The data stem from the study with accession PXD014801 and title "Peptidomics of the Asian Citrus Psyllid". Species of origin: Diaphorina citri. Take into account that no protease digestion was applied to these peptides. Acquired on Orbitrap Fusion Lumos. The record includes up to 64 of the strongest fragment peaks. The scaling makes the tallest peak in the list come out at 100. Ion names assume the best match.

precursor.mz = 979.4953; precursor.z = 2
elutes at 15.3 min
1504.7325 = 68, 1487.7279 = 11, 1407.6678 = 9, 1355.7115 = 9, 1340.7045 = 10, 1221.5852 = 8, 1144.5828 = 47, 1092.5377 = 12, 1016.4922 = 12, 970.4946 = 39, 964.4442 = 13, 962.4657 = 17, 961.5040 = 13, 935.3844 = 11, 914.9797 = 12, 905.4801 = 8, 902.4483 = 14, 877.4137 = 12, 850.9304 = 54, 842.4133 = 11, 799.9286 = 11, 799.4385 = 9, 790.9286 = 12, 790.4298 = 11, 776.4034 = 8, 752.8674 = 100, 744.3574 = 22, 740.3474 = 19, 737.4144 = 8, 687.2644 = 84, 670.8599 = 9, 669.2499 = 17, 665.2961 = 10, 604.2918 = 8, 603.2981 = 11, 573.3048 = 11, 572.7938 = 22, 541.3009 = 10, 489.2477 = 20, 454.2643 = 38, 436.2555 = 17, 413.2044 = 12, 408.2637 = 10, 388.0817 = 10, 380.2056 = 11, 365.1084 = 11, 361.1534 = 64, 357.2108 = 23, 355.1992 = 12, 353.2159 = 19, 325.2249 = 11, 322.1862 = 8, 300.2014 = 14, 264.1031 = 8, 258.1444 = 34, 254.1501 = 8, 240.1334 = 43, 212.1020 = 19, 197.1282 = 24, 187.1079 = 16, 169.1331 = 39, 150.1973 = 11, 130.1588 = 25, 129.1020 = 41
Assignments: 264.1031 [y2+ +NM]; 361.1534 [y3+ +P]; 489.2477 [y4+ +K]; 603.2981 [y5+ +N]; 740.3474 [y6+ +H]; 877.4137 [y7+ +H]; 964.4442 [y8+ +S]; 1092.5377 [y9+ +K]; 1221.5852 [y10+ +E]; 1407.6678 [y12+ +SV]; 1504.7325 [y13+ +P]; 752.8674 [y13++]; 850.9304 [y15++ +PV]; 914.9797 [y16++ +K]; 258.1444 [b2+ +EK]; 355.1992 [b3+ +P]; 454.2643 [b4+ +V]; 737.4144 [b7+ +PSV]; 541.3009 [b10++ +EKS]; 1355.7115 [b12+ +HH]; 799.4385 [b14++ +NK]; 1487.7279 [y13-NH3+]; 744.3574 [y13-NH3++]; 842.4133 [y15-NH3++]; 240.1334 [b2-H2O+]; 436.2555 [b4-H2O+]; 790.4298 [b14-H2O++]; 970.4946 [parent-H2O++]; 169.1331 [PV-CO internal]; 187.1079 [SV internal]; 197.1282 [PV internal]; 212.1020 [PN internal]; 325.2249 [KPV internal]; 357.2108 [VEK internal]; 380.2056 [HNK internal]; 413.2044 [PSVE internal]; 790.9286 [b14-H2O++ isotope]
Leading candidate: EKPVPSVEKSHHNKPNM - near certain
Modifications: none | Elemental formula: C84H136N26O26S | Mass error: -4.0 ppm | Share of listed intensity explained: 64% | Backbone bonds with an ion: 14 of 16 | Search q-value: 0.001